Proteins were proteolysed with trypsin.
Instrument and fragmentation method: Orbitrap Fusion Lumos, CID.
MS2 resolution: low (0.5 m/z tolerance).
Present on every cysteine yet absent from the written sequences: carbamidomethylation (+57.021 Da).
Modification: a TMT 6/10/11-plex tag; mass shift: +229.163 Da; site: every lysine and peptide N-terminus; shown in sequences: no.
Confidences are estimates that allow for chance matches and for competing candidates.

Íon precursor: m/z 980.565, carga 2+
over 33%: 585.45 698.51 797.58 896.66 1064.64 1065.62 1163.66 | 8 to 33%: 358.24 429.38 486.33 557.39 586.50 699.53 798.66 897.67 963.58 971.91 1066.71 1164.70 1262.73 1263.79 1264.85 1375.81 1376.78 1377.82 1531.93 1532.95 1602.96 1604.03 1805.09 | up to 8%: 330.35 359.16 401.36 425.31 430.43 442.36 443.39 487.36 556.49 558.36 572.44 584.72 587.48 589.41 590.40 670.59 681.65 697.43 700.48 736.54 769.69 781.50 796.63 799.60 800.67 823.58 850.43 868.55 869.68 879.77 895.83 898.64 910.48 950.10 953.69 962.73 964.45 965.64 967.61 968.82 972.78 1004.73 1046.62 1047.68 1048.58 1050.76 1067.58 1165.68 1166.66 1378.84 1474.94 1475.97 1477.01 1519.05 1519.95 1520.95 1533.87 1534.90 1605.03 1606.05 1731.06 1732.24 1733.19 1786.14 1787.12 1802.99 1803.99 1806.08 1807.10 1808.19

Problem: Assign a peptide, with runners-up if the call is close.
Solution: QAGVIVVPGSSFFPGLR
Match confidence: confident

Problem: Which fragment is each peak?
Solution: 330.35: a(1)+, 358.24: b(1)+, 359.16: b(1)+ isotope, 401.36: a(2)+, 425.31: y(4)-NH3+, 429.38: b(2)+, 430.43: b(2)+ isotope, 442.36: y(4)+, 486.33: b(3)+, 487.36: b(3)+ isotope, 557.39: a(4)+, 585.45: b(4)+, 586.50: b(4)+ isotope, 589.41: y(5)+, 670.59: a(5)+, 698.51: b(5)+, 699.53: b(5)+ isotope, 736.54: y(6)+, 769.69: a(6)+, 797.58: b(6)+, 798.66: b(6)+ isotope, 823.58: y(7)+, 868.55: a(7)+, 896.66: b(7)+, 897.67: b(7)+ isotope, 967.61: y(9)+, 971.91: parent-H2O++, 1046.62: y(10)-H2O+, 1047.68: y(10)-NH3+, 1048.58: y(10)-NH3+ isotope, 1050.76: b(9)+, 1064.64: y(10)+, 1065.62: y(10)+ isotope, 1163.66: y(11)+, 1164.70: y(11)+ isotope, 1262.73: y(12)+, 1263.79: y(12)+ isotope, 1375.81: y(13)+, 1376.78: y(13)+ isotope, 1474.94: y(14)+, 1519.05: b(13)+, 1519.95: b(13)+ isotope, 1531.93: y(15)+, 1532.95: y(15)+ isotope, 1602.96: y(16)+, 1604.03: y(16)+ isotope, 1786.14: b(16)+, 1787.12: b(16)+ isotope

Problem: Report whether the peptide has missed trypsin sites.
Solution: Missed cleavages: none.

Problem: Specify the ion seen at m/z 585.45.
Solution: At m/z 585.45 the ion is b(4)+, which denotes the first 4 residues (QAGV), charge 1+.

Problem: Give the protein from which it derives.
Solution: Aminotransferase (Synpcc7942_2258, Q31KY1), residues 368 to 384.

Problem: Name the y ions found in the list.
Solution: y4, y5, y6, y7, y9, y10, y11, y12, y13, y14, y15 and y16.